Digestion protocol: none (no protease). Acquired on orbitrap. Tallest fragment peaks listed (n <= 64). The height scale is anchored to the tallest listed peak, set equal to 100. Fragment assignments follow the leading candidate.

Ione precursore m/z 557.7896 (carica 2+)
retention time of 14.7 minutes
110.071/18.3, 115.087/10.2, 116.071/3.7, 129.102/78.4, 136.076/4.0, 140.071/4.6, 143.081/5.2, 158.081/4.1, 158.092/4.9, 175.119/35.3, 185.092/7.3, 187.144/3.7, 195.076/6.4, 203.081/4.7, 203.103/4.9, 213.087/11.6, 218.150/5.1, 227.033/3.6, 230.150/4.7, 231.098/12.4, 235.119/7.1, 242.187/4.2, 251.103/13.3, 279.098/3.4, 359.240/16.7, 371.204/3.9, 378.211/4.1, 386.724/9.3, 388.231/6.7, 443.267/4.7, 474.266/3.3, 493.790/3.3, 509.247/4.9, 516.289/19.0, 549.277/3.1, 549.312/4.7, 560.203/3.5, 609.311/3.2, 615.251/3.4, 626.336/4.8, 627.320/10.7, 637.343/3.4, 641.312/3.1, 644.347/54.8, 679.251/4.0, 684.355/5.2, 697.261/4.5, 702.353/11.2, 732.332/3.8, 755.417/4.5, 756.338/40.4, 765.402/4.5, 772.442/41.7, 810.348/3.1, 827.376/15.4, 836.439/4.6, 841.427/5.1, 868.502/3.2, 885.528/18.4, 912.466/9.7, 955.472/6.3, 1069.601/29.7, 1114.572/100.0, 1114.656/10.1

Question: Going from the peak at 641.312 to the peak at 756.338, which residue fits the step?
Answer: The two peaks differ by 115.026; this matches aspartate (D), residue mass 115.027.

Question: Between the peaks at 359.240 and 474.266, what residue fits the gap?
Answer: The interval measures 115.026 and matches aspartate (D), residue mass 115.027.

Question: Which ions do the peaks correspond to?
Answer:
- 115.087: a2
- 143.081: b2
- 158.092: y1-NH3
- 175.119: y1
- 359.240: y3
- 474.266: y4
- 549.277: p-NH3++
- 641.312: b6
- 702.353: y6
- 756.338: b7
- 810.348: b8-NH3
- 827.376: b8
- 841.427: y7-NH3
- 955.472: y8-NH3
- 1114.572: p

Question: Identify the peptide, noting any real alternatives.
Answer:
1) AANRNNDALR (0.99)
Probably mixed in: ETLKQQNVR/2 at m/z 558.31, with b2 231.098, y3 388.231, y4 516.289, y5 644.347, y6 772.442, y7 885.528